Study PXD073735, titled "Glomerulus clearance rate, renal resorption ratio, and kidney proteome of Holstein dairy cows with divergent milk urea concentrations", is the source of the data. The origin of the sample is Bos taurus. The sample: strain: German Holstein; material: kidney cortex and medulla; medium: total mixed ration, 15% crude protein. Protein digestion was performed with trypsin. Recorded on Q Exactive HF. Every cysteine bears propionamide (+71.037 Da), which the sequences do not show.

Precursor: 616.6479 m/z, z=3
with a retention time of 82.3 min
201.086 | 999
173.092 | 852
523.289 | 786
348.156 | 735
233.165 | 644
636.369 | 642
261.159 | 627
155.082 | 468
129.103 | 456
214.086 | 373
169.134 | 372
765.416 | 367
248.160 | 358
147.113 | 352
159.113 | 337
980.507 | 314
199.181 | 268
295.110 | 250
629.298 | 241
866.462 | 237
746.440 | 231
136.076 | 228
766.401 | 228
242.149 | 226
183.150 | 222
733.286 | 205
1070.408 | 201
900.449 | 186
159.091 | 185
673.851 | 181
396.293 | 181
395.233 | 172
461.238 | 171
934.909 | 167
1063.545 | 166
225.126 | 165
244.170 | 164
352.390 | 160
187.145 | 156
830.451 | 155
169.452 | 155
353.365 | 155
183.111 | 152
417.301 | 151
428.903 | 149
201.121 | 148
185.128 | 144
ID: AEFLIFM(ox)NTELGAFTK (very high)
Chemical formula: C86H130N18O25S; Precursor mass error: +2.4 ppm; Matched intensity: 60%; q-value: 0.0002; From protein: Protein S100 (S100A11, A0ABI0NLF3); Precursor neutral mass: 1846.922 Da; Order taken from the database: A1-E2, I5-M7, G12-A13
Peak identities: {"147.113": "y(1)", "248.160": "y(2)", "395.233": "y(3)", "523.289": "y(5)", "636.369": "y(6)", "765.416": "y(7)", "866.462": "y(8)", "980.507": "y(9)", "201.086": "b(2)", "348.156": "b(3)", "461.238": "b(4)", "129.103": "y(1)-H2O", "225.126": "y(4)-NH3^2+", "1063.545": "y(10)-CH4SO", "629.298": "y(11)-NH3^2+", "173.092": "a(2)", "233.165": "internal FL-CO", "242.149": "internal LGA", "261.159": "internal FL", "295.110": "internal FM(ox)"}